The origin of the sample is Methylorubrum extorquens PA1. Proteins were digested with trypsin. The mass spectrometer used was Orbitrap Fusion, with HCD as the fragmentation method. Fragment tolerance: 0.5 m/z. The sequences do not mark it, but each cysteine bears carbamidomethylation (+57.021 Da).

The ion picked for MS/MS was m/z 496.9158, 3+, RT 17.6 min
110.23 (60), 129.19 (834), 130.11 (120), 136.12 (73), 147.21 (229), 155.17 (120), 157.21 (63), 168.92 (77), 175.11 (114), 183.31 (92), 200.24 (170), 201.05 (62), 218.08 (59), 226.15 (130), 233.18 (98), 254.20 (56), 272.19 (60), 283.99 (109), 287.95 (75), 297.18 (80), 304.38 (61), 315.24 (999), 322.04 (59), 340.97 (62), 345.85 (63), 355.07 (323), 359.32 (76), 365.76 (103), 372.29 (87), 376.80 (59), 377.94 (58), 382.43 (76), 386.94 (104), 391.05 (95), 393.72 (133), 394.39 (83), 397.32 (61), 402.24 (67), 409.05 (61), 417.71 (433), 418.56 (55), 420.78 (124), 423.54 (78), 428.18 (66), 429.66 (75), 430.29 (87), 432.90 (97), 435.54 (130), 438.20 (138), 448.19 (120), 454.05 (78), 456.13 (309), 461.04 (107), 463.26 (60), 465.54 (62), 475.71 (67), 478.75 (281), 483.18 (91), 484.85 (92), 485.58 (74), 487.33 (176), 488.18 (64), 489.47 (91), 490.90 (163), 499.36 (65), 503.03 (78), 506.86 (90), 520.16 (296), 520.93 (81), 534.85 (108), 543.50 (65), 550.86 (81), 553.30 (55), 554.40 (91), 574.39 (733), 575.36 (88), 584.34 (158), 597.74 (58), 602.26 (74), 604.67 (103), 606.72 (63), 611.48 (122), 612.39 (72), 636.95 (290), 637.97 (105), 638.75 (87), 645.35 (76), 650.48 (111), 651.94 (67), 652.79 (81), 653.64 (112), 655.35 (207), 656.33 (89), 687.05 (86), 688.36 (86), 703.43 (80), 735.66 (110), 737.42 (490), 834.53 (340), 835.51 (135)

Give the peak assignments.
y1 147.21
y3 315.24
y4 430.29
y5 487.33
y6 574.39
y7 737.42
y8 834.53
y8^2 417.71
y13^2 645.35
b2 200.24
b6 554.40
b7 655.35
b8^2 376.80
y1-H2O 129.19
b3 or y3-H2O 297.18
immonium Y 136.12
y5 M+1 488.18
y6 M+1 575.36
b7 M+1 656.33
y8 M+1 835.51

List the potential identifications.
{"AKPGAETPYSGDPAK": "99%"}